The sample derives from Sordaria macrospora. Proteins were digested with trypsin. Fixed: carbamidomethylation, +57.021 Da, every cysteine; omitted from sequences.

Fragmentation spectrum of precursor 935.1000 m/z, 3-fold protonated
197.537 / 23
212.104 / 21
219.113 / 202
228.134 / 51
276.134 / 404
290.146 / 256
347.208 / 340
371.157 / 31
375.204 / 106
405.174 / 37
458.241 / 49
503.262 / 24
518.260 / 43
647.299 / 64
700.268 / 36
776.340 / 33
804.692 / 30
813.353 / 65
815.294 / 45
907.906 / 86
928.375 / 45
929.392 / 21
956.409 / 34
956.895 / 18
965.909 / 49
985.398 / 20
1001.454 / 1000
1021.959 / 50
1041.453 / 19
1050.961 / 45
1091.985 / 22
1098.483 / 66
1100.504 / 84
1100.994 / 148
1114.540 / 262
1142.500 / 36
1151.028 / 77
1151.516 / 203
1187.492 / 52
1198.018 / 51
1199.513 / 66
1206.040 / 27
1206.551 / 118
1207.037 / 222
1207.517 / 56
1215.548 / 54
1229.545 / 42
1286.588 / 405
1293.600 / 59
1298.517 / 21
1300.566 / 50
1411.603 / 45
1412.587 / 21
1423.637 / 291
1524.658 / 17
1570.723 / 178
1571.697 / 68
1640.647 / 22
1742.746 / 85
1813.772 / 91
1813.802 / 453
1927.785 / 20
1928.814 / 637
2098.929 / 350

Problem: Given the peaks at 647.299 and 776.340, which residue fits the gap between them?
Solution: A gap of 129.041 fits glutamate (E), residue mass 129.043.

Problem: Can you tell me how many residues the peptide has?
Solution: Number of residues: 26.

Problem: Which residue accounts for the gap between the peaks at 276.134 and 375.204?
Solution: Measured gap 99.070 versus residue mass 99.068: a match to valine (V).

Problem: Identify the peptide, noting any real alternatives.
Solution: FAGVQTTGLN[Deamidated]AGDFHGDIPQEEIDDR (prob. 90%)

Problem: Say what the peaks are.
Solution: 219.113 (b_2), 228.134 (internal VQ), 276.134 (b_3), 290.146 (y_2), 347.208 (a_4), 375.204 (b_4), 405.174 (y_3), 503.262 (b_5), 518.260 (y_4), 647.299 (y_5), 776.340 (y_6), 956.409 (y_17-NH3 2+), 1001.454 (y_8), 1041.453 (y_19-NH3 2+), 1091.985 (y_20-NH3 2+), 1100.504 (y_20 2+), 1114.540 (y_9), 1142.500 (y_21-NH3 2+), 1151.028 (y_21 2+), 1206.040 (y_22-H2O 2+), 1286.588 (y_11), 1423.637 (y_12), 1570.723 (y_13), 1742.746 (y_15), 1813.802 (y_16), 1928.814 (y_17), 2098.929 (y_19)